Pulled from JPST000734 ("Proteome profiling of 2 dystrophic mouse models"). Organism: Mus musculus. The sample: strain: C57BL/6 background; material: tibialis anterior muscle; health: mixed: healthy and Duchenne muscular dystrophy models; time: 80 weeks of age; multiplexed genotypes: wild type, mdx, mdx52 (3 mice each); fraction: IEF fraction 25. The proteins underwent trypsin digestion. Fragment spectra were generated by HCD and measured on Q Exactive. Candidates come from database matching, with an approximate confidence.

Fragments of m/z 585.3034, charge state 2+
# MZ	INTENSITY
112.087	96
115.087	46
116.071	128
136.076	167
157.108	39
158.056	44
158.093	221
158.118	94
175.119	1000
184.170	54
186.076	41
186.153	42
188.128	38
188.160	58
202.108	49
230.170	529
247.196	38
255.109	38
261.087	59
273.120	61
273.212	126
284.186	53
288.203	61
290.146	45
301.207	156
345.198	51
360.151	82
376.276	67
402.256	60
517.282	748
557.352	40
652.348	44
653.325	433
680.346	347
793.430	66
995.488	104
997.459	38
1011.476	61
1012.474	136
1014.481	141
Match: [TMT6plex]-ATDYLSDR
Match confidence: 99%
Other candidates: none found
Calculated mass: 1168.5927 Da
Precursor mass error: -0.4 ppm
Share of listed intensity explained: 76%
Cleavages seen: 7 of 7
Source protein: GDP-D-glucose phosphorylase 1 (Gdpgp1, Q3TLS3)
Protein positions: 277-284
Taxon: Mus musculus
Order not fixed by the main ion series: none
Fragment matches: [(112.087, "imm. R-NH3"), (136.076, "imm. Y"), (157.108, "y(1)-H2O"), (158.093, "y(1)-NH3"), (175.119, "y(1)"), (230.170, "whole tag"), (273.120, "y(2)-NH3"), (273.212, "a(1)"), (290.146, "y(2)"), (301.207, "b(1)"), (360.151, "y(3)-NH3"), (402.256, "b(2)"), (517.282, "b(3)"), (652.348, "a(4)"), (653.325, "y(5)"), (680.346, "b(4)"), (793.430, "b(5)"), (995.488, "b(7)")]